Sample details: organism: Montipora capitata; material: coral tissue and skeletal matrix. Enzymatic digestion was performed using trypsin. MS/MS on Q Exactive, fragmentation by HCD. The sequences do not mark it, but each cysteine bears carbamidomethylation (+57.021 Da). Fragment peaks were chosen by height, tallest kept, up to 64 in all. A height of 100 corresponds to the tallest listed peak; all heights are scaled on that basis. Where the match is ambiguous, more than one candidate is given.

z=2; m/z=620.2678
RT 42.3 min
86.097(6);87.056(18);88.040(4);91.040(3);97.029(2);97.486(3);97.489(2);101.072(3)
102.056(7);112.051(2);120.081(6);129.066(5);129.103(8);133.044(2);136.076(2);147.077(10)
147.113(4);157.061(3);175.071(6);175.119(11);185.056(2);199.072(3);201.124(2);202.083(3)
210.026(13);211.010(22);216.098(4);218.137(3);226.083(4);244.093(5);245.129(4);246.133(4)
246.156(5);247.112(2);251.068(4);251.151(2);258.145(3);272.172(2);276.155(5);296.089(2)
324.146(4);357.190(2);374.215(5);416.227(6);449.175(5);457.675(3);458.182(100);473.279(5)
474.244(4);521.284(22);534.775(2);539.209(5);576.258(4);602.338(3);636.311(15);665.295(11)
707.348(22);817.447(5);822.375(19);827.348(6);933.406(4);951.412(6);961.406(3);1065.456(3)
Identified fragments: y1 +R at 175.119, y2 +A at 246.156, y3 +Q at 374.215, y4 +F at 521.284, y5 +D at 636.311, y6 +A at 707.348, y7 +D at 822.375, y8 +E at 951.412, y9 +N at 1065.456, b2 +SS at 175.071, y3-NH3 at 357.190, y8-H2O at 933.406, b2-H2O at 157.061, a2 at 147.077, imm. N at 87.056, imm. D at 88.040, imm. Q at 101.072, imm. E at 102.056, imm. F at 120.081
Rank 1: SSNEDADFQAR (99%)
PTMs: none | Theoretical neutral mass: 1238.5164 Da | Mass error: +3.8 ppm | Matched intensity: 37% | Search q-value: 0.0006 | Observed mass: 1238.521 Da | Peptide ends: one end was not made by the enzyme